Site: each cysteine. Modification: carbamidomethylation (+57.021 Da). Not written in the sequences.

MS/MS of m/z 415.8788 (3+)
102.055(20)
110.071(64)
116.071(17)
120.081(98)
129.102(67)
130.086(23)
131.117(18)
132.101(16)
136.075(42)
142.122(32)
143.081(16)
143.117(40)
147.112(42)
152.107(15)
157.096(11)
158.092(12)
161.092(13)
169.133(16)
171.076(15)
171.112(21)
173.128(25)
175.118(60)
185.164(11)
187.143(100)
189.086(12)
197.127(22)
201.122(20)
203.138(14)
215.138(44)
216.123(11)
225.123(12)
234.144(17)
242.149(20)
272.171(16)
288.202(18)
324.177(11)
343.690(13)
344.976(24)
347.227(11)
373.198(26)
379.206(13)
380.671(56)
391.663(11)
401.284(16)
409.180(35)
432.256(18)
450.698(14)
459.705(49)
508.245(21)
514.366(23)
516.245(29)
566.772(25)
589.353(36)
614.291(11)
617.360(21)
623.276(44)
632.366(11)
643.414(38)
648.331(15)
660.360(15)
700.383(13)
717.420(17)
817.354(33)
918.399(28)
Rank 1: LTLTGHDEFGR [high]
Modifications: none; Calculated monoisotopic mass: 1244.6149 Da; Mass error: -0.3 ppm; Matched intensity: 46%; Cleavages seen: 9 of 10; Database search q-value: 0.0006
Explained peaks: 187.143 -> a2, 120.081 -> immonium F, 110.071 -> immonium H, 175.118 -> y1, 380.671 -> y6^2, 459.705 -> y8^2, 215.138 -> b2, 623.276 -> y5, 409.180 -> y7^2, 817.354 -> y7, 516.245 -> y9^2, 918.399 -> y8, 566.772 -> y10^2, 197.127 -> b2-H2O, 508.245 -> y4, 102.055 -> immonium E, 450.698 -> y8-H2O^2, 379.206 -> y3, 158.092 -> y1-NH3

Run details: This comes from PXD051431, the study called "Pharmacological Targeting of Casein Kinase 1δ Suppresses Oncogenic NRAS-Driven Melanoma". The sample was sourced from Homo sapiens. Experimental condition: material: cells; treatment: bait: FLAG-S-USP46; extract: tandem affinity purification (anti-FLAG then S-protein). Enzyme: trypsin. Note that the data were acquired on Q Exactive with HCD fragmentation.